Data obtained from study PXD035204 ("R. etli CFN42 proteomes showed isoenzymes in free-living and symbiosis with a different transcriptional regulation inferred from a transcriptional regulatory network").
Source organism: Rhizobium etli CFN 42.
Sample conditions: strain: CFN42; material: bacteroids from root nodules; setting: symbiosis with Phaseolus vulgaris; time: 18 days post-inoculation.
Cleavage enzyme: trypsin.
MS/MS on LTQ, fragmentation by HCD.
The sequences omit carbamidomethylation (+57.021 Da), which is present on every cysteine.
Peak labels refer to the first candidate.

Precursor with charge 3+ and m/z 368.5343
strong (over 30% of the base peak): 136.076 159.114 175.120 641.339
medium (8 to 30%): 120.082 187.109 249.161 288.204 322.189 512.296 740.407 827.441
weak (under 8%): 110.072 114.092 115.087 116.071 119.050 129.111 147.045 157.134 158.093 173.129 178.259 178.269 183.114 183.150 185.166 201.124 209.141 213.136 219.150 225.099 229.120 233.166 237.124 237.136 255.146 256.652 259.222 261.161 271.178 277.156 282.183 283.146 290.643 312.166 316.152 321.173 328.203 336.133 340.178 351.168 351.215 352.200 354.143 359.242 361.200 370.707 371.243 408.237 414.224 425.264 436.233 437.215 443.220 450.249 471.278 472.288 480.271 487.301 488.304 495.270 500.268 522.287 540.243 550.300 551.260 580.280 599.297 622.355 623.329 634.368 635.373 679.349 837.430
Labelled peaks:
136.076  imm Y
641.339  y5+
159.114  int SV-CO
175.120  y1+
512.296  y4+
249.161  a2+
827.441  y7+
187.109  int SV
288.204  y2+
740.407  y6+
623.329  y5-H2O+
110.072  imm H
158.093  y1-NH3+
312.166  y5-H2O++
425.264  y3+
201.124  int LS
370.707  y6++
256.652  y4++
173.129  int LS-CO
414.224  y7++
213.136  y3++
271.178  y2-NH3+
354.143  int ESH
321.173  y5++
336.133  int ESH-H2O
229.120  int VE
277.156  b2+
225.099  int SH
183.114  int LS-H2O
316.152  int SVE
495.270  y4-NH3+
408.237  y3-NH3+
ID: YLSVESHIR
Probability correct: 99%
Other contenders: none close
Formula: C49H78N14O15; Theoretical neutral mass: 1102.5771 Da; Explained intensity: 71%; Cleavages seen: 7 of 8; From protein: Vitamin B12-dependent ribonucleotide reductase (nrd, Q2K9D8); Location: 860-868; Taxon: Rhizobium etli; Observed mass: 1102.581 Da; Residues whose order the peaks leave open: Y1-L2